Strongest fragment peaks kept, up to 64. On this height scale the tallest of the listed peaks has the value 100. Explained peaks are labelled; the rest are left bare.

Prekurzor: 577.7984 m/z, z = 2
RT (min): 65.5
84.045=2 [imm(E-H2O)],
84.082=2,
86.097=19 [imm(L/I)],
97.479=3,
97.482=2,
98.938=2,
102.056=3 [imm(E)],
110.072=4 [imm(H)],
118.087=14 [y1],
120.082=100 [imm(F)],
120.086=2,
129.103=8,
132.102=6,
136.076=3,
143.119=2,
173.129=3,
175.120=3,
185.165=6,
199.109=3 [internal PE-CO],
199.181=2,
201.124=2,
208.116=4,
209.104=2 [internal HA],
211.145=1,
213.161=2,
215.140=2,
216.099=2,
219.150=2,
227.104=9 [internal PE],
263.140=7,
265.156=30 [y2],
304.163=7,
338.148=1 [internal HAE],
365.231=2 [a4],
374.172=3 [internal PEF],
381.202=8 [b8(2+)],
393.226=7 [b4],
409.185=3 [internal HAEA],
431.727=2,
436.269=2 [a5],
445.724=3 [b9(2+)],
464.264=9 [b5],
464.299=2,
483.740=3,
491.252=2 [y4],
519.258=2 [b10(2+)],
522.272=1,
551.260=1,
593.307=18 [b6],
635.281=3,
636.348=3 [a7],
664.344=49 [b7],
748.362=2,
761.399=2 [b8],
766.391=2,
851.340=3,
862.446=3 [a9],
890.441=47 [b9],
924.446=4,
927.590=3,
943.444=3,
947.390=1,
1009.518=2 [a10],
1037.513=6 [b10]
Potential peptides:
1) AAIHAEAPEFV, probability 99%
Mods: none
Calculated monoisotopic mass: 1153.5768 Da
Error: +4.7 ppm
Cleavages seen: 7 of 10
Observed mass: 1153.582 Da
Termini: one end was not made by the enzyme

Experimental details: Conditions of this sample: organism: Montipora capitata; material: skeletal matrix; treatment: non-bleached. Protease for the digest: trypsin. Instrument used: Q Exactive. Fragmentation used: HCD.